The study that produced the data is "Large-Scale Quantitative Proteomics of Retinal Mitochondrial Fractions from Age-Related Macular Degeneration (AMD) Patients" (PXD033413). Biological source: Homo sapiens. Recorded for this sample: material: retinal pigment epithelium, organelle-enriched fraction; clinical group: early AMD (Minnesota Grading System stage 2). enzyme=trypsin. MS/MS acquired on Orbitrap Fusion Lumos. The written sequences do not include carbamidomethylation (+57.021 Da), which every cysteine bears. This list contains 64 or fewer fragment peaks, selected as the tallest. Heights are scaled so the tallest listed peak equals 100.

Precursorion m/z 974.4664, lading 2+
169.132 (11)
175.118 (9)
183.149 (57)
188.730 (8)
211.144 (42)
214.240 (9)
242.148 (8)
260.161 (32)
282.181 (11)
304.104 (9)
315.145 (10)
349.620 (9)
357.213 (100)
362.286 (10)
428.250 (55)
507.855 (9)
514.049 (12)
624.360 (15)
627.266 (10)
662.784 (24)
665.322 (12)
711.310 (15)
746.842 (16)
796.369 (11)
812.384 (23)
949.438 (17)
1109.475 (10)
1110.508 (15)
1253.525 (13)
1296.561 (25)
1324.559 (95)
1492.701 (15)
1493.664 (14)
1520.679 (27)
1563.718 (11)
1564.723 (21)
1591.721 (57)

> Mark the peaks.
260.161  y2+
357.213  y3+
428.250  y4+
315.145  b2+
665.322  b5+
812.384  b6+
949.438  b7+
1109.475  b8+
1253.525  b10+
627.266  b10++
1324.559  b11+
662.784  b11++
711.310  b12++
1520.679  b13+
1591.721  b14+
796.369  b14++
242.148  y2-H2O+
1296.561  a11+
1563.718  a14+
183.149  int PL-CO
211.144  int PL
282.181  int APL
1564.723  a14+ isotope

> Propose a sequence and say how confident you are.
WQNVHFHCSGAPVAPLQ, probability 99%

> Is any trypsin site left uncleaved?
No, none.